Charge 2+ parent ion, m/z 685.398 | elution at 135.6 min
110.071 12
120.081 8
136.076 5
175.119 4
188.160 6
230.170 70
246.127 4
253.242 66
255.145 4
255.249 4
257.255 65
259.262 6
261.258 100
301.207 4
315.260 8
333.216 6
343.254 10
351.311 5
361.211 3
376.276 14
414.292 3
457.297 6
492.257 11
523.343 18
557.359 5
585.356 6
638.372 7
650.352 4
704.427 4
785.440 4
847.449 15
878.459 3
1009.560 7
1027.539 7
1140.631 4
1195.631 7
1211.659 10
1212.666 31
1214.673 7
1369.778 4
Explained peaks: 376.28 [y1+ +K[+229.1629]]; 523.34 [y2+ +F]; 638.37 [y3+ +D]; 785.44 [y4+ +F]; 1027.54 [y6+ +NQ]; 343.25 [b1+ +[+229.1629]-L]; 457.30 [b2+ +N]; 585.36 [b3+ +Q]; 847.45 [b5+ +FD]; 315.26 [a1+]; 557.36 [a3+]; 120.08 [imm. F]; 230.17 [intact tag]
Top hit: [+229.1629]-LNQFDFK[+229.1629]
Posterior probability: 99%
Formula: C59[13C]8H102N12[15N]2O16; Theoretical neutral mass: 1368.7807 Da; Observed mass: 1368.781 Da; Order not shown by the fragments: none

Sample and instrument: The sample derives from Mytilus galloprovincialis. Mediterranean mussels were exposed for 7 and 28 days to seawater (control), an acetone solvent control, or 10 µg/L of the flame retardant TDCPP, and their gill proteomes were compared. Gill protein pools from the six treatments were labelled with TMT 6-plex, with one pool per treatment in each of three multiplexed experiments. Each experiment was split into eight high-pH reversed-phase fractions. Gill proteins extracted in urea/thiourea/CHAPS, pooled (4 gills), acetone-precipitated, reduced, alkylated, trypsin-digested, TMT6plex-labelled, high-pH reversed-phase fractionated (8 fractions); nanoLC-MS/MS on an LTQ Orbitrap Elite. Conditions of this sample: run type: fraction series; material: gills; mixed conditions: control, solvent control (acetone) and TDCPP 10 µg/L at 7 and 28 days; extract: high pH reversed-phase peptide fraction; fraction: fraction 6. The digest was prepared with trypsin. The data come from LTQ Orbitrap Elite.